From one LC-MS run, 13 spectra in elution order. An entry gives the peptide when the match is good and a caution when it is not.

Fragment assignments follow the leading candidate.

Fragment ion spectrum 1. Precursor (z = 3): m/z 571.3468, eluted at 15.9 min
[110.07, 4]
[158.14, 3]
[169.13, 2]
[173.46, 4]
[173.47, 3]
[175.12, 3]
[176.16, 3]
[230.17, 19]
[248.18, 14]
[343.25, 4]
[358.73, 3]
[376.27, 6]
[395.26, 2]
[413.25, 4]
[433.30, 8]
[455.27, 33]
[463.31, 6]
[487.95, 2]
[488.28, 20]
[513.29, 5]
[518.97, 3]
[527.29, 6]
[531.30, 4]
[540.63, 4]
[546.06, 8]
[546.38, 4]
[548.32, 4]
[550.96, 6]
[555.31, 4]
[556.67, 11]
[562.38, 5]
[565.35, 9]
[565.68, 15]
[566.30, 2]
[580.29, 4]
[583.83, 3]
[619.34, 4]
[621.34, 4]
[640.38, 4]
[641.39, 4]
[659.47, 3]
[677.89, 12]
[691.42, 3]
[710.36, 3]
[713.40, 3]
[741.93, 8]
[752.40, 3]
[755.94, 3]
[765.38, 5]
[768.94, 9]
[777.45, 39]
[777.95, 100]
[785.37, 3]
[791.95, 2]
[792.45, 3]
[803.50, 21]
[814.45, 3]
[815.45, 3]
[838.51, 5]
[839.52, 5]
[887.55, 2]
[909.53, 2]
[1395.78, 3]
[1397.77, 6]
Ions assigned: intact tag (230.17); y1 (376.27); b3²⁺ (413.25); y2 (433.30); b5²⁺ (527.29); y3 (546.38); precursor-H2O³⁺ (565.35); precursor-NH3³⁺ (565.68); b6²⁺ (583.83); b7²⁺ (640.38); y4 (659.47); y8²⁺ (691.42); y6 (887.55)
Ranked matches: {"[TMT6plex]-TK[TMT6plex]DNNLLGK[TMT6plex] plus a sodium ion in place of a proton (+21.982 Da), site not determined": 0.40}

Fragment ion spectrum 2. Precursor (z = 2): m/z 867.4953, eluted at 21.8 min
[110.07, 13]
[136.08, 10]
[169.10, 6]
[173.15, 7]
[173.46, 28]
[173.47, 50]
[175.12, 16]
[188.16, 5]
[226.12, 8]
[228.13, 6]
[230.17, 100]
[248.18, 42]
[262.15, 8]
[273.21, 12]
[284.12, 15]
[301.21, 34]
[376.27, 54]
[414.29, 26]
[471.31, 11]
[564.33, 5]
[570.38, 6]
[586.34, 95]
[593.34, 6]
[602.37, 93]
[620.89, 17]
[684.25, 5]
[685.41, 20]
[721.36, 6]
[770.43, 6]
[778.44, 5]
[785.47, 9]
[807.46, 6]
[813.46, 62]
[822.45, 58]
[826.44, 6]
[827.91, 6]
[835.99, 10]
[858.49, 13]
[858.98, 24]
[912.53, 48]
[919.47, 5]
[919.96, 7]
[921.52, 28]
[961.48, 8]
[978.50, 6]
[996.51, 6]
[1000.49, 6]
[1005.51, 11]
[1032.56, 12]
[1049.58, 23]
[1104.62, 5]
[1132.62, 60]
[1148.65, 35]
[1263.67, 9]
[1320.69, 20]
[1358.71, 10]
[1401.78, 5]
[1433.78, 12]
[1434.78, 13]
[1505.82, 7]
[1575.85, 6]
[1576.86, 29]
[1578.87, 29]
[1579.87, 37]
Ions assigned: none
Ranked matches: unassigned

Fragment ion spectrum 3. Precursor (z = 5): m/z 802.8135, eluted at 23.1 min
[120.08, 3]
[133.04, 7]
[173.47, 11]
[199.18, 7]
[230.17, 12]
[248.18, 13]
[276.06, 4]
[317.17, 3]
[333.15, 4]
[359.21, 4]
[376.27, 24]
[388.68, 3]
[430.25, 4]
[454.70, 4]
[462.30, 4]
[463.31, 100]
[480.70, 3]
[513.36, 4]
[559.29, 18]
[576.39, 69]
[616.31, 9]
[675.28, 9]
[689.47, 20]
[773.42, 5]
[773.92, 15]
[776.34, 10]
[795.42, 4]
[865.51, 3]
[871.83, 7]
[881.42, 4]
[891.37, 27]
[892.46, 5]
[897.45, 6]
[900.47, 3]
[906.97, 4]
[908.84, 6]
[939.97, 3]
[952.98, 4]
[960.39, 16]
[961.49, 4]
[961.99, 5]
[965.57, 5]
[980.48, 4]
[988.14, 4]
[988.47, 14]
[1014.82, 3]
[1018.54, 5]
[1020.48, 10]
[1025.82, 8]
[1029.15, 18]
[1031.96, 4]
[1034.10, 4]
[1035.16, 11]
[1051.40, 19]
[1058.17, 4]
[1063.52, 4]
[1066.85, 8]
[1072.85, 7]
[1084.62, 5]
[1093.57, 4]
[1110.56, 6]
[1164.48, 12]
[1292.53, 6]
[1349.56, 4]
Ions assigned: imm(F) (120.08); imm(C(cam)) (133.04); intact tag (230.17); b1 (359.21); b2 (430.25); b3 (559.29); b4 (616.31); b5 (776.34); b6 (891.37); b16²⁺ (1031.96); b7 (1051.40); b8 (1164.48); b9 (1292.53); b10 (1349.56)
Ranked matches: {"[TMT6plex]-EAEGC[Carbamidomethyl]DC[Carbamidomethyl]LQGFQITHSLGGGTGAGM[Oxidation]GTLLISK[TMT6plex]IR at M+1": 0.90}
Chemical formula: C164[13C]8H284N46[15N]2O55S3
Matched intensity: 22%
Organism: Chaetomium thermophilum

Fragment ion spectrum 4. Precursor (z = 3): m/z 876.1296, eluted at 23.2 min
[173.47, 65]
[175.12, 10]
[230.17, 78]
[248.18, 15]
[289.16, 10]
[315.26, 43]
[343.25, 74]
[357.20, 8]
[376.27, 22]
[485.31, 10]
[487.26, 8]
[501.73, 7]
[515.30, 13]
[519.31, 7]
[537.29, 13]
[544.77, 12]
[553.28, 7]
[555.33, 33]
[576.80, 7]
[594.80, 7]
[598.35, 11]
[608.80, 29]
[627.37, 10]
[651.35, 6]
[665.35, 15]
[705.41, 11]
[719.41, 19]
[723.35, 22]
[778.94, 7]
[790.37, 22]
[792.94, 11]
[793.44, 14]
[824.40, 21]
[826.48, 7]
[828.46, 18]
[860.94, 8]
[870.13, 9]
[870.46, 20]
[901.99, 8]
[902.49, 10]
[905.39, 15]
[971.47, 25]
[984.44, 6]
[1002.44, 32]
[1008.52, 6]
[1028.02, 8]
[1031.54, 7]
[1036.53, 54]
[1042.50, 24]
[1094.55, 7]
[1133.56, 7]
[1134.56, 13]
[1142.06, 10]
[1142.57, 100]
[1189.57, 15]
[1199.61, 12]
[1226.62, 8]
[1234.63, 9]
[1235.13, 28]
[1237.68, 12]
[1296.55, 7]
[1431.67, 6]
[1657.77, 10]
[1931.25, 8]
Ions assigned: none
Ranked matches: no reliable match

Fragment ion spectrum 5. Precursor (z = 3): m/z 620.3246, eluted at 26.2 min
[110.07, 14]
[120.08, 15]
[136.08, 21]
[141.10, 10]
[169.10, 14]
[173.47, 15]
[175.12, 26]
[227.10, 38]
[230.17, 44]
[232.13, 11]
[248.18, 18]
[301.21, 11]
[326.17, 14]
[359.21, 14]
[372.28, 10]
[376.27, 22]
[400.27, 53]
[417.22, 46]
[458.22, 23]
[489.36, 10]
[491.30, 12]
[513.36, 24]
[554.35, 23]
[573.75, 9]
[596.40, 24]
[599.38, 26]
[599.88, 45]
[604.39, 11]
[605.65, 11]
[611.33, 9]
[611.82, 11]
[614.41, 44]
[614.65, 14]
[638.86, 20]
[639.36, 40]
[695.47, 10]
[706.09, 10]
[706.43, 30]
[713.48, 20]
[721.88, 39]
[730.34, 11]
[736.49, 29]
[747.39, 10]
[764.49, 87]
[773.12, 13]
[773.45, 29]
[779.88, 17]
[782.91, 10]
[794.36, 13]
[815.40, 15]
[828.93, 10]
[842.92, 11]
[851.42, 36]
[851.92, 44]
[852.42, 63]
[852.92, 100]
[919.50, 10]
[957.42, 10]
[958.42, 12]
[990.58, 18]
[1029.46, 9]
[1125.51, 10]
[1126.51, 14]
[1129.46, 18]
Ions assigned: imm(F) (120.08); imm(Y) (136.08); y1 (175.12); intact tag (230.17); b1 (301.21); a2 (372.28); b2 (400.27); y3 (417.22); b3 (513.36); y9²⁺ (573.75); b4-H2O (596.40); b4 (614.41); precursor-NH3³⁺ (614.65); b5-H2O (695.47); b5 (713.48); y12²⁺ (730.34); y13²⁺ (779.88); y9-NH3 (1129.46)
Ranked matches: {"[TMT6plex]-AVITVPAYFNDNQR and a sodium ion in place of a proton (+21.982 Da), position not fixed by the fragments": 0.90}
Organism: Chaetomium thermophilum

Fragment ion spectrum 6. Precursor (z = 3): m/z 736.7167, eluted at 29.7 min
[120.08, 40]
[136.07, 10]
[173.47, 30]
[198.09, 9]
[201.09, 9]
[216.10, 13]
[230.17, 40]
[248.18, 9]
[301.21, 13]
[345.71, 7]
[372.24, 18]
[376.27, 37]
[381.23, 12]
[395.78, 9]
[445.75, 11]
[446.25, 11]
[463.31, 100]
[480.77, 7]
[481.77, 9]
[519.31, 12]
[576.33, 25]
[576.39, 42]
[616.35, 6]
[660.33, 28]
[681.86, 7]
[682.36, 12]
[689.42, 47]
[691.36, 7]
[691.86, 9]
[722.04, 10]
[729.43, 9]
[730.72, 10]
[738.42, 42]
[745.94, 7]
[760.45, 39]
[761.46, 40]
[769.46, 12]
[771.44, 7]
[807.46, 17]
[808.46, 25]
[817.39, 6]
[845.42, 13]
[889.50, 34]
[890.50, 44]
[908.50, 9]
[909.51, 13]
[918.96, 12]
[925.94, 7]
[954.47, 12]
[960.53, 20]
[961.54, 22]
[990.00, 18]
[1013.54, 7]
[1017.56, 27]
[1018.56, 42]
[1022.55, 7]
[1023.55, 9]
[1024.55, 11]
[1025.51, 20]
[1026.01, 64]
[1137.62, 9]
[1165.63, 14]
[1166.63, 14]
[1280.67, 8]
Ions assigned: none
Ranked matches: no confident match

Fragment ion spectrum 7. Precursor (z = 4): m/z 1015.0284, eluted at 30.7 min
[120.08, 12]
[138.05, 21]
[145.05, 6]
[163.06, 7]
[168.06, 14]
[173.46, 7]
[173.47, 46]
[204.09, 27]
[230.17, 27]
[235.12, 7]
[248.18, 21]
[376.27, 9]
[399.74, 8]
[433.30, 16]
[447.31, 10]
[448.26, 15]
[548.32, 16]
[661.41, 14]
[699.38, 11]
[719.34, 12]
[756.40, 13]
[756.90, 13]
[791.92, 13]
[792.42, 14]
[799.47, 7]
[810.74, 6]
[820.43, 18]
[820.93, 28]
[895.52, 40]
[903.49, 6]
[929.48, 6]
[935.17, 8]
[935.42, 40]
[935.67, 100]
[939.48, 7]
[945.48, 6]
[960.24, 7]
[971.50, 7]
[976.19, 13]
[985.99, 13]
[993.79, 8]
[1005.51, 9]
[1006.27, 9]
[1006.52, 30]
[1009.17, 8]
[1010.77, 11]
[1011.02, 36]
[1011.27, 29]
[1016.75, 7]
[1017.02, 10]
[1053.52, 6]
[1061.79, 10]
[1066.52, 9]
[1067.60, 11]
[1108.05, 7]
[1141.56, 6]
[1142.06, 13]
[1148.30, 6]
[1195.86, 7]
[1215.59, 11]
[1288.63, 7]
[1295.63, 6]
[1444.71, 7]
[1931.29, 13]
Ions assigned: imm(F) (120.08); intact tag (230.17); y1 (376.27); y5²⁺ (399.74); y2 (433.30); y6²⁺ (448.26); y3 (548.32); y4 (661.41); b10²⁺ (699.38); b11²⁺ (756.40); b11²⁺ iso1 (756.90); b12²⁺ (791.92); b12²⁺ iso1 (792.42); b13²⁺ (820.43); b13²⁺ iso1 (820.93); y6 (895.52); b16-NH3²⁺ (939.48); b17²⁺ (1005.51); precursor-NH3⁴⁺ (1010.77); precursor-NH3⁴⁺ iso1 (1011.02); precursor-NH3⁴⁺ iso2 (1011.27); y8 (1067.60); b20²⁺ (1141.56); b20²⁺ iso1 (1142.06); b22²⁺ (1288.63)
Ranked matches: {"[TMT6plex]-HDRPFLLSMANAGPGTN[Deamidated]GSQFFITTVATPHLDGK[TMT6plex]": 0.90}
Chemical formula: C176[13C]8H284N46[15N]2O53S
Matched intensity: 42%
Organism: Chaetomium thermophilum

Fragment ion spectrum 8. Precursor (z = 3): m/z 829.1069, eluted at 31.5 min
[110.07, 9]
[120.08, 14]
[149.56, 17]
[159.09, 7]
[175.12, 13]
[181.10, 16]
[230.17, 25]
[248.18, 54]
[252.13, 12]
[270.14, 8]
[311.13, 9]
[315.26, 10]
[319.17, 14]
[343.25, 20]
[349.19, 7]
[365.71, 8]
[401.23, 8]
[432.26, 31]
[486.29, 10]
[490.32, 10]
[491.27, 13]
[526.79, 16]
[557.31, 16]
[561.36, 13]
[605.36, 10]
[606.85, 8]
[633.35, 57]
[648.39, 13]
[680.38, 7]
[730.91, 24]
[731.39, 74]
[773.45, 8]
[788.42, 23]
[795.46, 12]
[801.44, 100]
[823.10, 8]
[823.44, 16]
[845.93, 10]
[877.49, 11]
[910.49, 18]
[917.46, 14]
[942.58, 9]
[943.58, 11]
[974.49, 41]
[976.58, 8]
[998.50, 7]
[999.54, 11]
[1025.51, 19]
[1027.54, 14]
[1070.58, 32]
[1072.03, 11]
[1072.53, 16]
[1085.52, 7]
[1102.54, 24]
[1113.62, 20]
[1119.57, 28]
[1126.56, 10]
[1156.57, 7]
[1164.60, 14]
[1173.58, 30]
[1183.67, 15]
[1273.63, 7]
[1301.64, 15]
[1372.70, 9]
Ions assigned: imm(F) (120.08); imm(W) (159.09); y1 (175.12); intact tag (230.17); APT-H2O internal (252.13); APT internal (270.14); y3 (319.17); y4 (432.26); b3 (486.29); a4 (605.36); b4 (633.35); y7 (731.39); a6 (773.45); b6 (801.44); y8 (917.46); y9 (974.49); b8 (999.54); b9 (1070.58); y10-NH3 (1085.52); y10 (1102.54); y11 (1173.58); b10 (1183.67); y12 (1301.64)
Ranked matches: {"[TMT6plex]-AQGFPAPTAIQAQGWPMALSGR at M+1": 0.99}
Chemical formula: C109[13C]4H175N30[15N]O30S
Matched intensity: 50%
Organism: Chaetomium thermophilum

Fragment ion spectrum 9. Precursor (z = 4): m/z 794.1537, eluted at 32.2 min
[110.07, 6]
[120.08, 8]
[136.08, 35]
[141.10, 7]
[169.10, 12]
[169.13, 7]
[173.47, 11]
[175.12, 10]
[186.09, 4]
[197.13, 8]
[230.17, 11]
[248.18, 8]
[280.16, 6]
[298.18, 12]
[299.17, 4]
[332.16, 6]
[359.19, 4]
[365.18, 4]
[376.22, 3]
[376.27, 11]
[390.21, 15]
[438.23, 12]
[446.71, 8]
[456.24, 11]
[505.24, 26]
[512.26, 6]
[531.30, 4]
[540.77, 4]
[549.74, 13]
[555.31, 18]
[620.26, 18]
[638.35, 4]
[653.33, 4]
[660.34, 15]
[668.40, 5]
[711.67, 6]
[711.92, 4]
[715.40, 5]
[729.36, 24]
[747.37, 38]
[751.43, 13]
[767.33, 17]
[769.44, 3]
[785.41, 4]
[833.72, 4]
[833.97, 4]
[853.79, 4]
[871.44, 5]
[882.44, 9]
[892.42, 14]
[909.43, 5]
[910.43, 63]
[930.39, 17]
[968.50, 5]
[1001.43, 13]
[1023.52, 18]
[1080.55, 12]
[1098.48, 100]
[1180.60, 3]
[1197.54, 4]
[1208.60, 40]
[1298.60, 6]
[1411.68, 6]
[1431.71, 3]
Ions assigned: imm(F) (120.08); imm(Y) (136.08); PA-CO internal (141.10); PA internal (169.10); PV-CO internal (169.13); y1 (175.12); GQ internal (186.09); PV internal (197.13); intact tag (230.17); PVT-H2O internal (280.16); PVT internal (298.18); LGQ internal (299.17); PAY internal (332.16); VTSA internal (359.19); y3 (390.21); PVTSA internal (456.24); y4 (505.24); b3 (531.30); y9²⁺ (549.74); PVTSAV internal (555.31); y5 (620.26); b4 (660.34); b5-H2O (729.36); b5 (747.37); y6 (767.33); a6 (882.44); b6-H2O (892.42); b6 (910.43); y7 (930.39); y8 (1001.43); b7 (1023.52); b8 (1080.55); y9 (1098.48); a9 (1180.60); b9 (1208.60); y11 (1298.60); y12 (1411.68)
Ranked matches: {"[TMT6plex]-ETAESYLGQPVTSAVITVPAYFN[Deamidated]DSQR": 0.99}
Chemical formula: C138[13C]4H218N33[15N]O48
Matched intensity: 80%
Organism: Chaetomium thermophilum

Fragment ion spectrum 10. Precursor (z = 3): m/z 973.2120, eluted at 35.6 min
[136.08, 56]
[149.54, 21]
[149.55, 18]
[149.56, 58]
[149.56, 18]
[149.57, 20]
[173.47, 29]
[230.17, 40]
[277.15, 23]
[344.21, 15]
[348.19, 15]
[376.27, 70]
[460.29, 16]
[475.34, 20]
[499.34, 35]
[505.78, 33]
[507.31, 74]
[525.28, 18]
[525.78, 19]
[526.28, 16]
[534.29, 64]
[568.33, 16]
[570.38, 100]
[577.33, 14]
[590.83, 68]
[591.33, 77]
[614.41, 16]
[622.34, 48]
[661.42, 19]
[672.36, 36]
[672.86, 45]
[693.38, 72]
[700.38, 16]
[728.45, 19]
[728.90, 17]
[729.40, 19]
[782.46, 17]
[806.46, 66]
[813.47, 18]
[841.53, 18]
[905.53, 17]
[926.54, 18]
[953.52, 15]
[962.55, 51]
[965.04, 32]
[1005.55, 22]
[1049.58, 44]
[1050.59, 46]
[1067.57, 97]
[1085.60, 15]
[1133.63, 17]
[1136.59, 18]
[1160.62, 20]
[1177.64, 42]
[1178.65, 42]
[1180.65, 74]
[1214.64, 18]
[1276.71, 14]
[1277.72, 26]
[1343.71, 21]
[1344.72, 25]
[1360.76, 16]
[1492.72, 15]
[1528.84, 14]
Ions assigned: imm(Y) (136.08); intact tag (230.17); IY internal (277.15); YLA internal (348.19); y1 (376.27); b3 (499.34); y2 (507.31); b4 (570.38); y3 (622.34); y4 (693.38); b6 (782.46); y5 (806.46); y6 (905.53); b8 (953.52); y7 (962.55); y8 (1049.58); y8 iso1 (1050.59); b10 (1067.57); y9-NH3 (1160.62); y9 (1177.64); y9 iso1 (1178.65); b11 (1180.65); y10 (1276.71); y10 iso1 (1277.72); b12 (1343.71); b12 iso1 (1344.72)
Ranked matches: {"[TMT6plex]-VAVAPDGNGGIYLALVQSGVLADMK[TMT6plex] at M+1": 0.99}
Chemical formula: C125[13C]8H220N30[15N]2O38S
Matched intensity: 55%
Organism: Chaetomium thermophilum

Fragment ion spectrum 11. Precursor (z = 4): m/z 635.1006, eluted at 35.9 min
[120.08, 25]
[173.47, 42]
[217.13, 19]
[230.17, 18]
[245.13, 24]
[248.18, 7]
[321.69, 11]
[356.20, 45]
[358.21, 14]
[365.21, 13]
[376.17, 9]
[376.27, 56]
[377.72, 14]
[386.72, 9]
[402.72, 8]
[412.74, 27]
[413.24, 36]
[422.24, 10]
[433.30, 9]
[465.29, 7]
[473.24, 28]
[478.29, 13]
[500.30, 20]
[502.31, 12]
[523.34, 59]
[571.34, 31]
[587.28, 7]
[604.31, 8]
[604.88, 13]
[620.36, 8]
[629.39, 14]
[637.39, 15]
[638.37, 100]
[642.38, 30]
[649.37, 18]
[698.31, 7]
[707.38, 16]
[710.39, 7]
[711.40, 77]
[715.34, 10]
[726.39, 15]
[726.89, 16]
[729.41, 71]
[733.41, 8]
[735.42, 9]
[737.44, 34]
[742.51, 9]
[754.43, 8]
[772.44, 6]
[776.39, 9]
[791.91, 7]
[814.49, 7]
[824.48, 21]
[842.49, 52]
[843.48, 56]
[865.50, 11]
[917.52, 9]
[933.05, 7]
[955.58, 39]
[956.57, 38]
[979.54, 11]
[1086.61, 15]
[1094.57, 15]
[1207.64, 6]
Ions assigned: imm(F) (120.08); PF-CO internal (217.13); intact tag (230.17); PF internal (245.13); LIM internal (358.21); MPF internal (376.17); y1 (376.27); PFLD internal (473.24); b4 (500.30); y2 (523.34); b5 (571.34); PFLDN internal (587.28); y3-H2O (620.36); y3 (638.37); b6 (642.38); b7-H2O (711.40); PFLDNQ internal (715.34); y10²⁺ (726.39); y10²⁺ iso1 (726.89); b7 (729.41); y4 (737.44); y11²⁺ (791.91); a8 (814.49); b8-H2O (824.48); b8 (842.49); y5 (865.50); b9 (955.58); y6 (979.54); b10 (1086.61); y7 (1094.57); y8 (1207.64)
Ranked matches: {"[TMT6plex]-AAGAAASLIMPFLDNQVN[Deamidated]FK[TMT6plex]": 0.95}
Chemical formula: C110[13C]8H187N25[15N]2O32S
Matched intensity: 62%
Organism: Chaetomium thermophilum

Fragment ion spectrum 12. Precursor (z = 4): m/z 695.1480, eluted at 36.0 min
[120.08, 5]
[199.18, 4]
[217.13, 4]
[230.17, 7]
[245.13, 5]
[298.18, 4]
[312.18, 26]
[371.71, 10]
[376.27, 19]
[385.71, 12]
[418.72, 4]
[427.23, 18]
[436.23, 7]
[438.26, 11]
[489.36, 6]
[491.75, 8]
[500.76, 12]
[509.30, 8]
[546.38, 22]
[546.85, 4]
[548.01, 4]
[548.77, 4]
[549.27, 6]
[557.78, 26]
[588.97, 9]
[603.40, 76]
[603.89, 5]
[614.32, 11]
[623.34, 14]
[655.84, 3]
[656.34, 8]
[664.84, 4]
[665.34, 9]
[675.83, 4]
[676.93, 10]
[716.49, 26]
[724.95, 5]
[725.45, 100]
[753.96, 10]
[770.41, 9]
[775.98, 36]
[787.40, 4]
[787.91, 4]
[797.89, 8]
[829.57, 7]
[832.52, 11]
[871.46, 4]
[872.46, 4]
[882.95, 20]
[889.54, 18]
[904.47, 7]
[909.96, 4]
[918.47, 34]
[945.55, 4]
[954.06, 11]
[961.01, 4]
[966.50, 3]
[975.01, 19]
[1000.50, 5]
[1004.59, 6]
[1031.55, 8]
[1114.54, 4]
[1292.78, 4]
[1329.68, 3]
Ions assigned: none
Ranked matches: no peptide assigned

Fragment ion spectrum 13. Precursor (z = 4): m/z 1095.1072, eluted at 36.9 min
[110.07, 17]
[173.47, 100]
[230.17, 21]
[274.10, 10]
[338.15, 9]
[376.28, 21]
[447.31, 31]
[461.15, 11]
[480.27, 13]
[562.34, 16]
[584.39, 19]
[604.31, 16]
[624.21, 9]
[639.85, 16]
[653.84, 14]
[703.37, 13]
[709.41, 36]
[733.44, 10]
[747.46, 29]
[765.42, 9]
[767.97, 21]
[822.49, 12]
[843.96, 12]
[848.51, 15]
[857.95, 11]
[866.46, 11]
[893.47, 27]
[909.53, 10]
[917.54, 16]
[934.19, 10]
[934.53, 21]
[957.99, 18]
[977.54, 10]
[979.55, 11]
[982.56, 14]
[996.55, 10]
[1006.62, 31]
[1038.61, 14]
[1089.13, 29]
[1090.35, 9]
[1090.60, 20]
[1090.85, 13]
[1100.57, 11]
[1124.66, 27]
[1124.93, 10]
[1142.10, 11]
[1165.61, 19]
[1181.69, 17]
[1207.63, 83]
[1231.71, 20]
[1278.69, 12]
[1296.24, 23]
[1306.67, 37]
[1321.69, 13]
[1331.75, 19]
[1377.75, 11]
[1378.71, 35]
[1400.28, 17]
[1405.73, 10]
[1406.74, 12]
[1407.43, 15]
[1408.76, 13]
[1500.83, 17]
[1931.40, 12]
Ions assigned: imm(H) (110.07); intact tag (230.17); AEH internal (338.15); y1 (376.28); b5 (765.42); y10²⁺ (767.97); b14²⁺ (857.95); b6 (866.46); b15²⁺ (893.47); y13²⁺ (917.54); b16²⁺ (957.99); b7 (979.55); y7 (1006.62); y15²⁺ (1038.61); y16²⁺ (1089.13); precursor-H2O⁴⁺ (1090.35); precursor-NH3⁴⁺ (1090.60); precursor-NH3⁴⁺ iso1 (1090.85); b19²⁺ (1100.57); y17²⁺ (1124.66); b20-H2O²⁺ (1142.10); b9 (1165.61); b21²⁺ (1207.63); y19²⁺ (1231.71); b10 (1278.69); y20²⁺ (1296.24); y21²⁺ (1331.75); b11 (1377.75); y22²⁺ (1400.28)
Ranked matches: {"[TMT6plex]-GALMYTLADLVAEHAETLATIEALDNGK[TMT6plex]PYSVALK[TMT6plex] at M+1": 0.98}
Chemical formula: C189[13C]12H326N43[15N]3O59S
Matched intensity: 46%
Organism: Chaetomium thermophilum

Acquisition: The sample is from Thermochaetoides thermophila. The study asks how the thermophilic fungus Chaetomium thermophilum adapts to high temperature. Mycelia grown for 3 days at the minimum, optimum and maximum growth temperatures (30, 50 and 55 °C) were compared by TMT-labelled quantitative proteomics and HILIC-enriched N-glycoproteomics. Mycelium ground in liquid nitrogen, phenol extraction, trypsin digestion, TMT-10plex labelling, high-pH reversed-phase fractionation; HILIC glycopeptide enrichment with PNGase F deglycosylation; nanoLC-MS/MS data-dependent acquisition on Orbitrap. Sample conditions: strain: CGMCC 3.17990; material: mycelium; medium: CCM medium; time: 3 days growth; temperature: 30, 50 and 55 °C mixed in one TMT set; fraction: 17. The protein sample was treated with trypsin for digestion. MS/MS on Q Exactive Plus, fragmentation by HCD.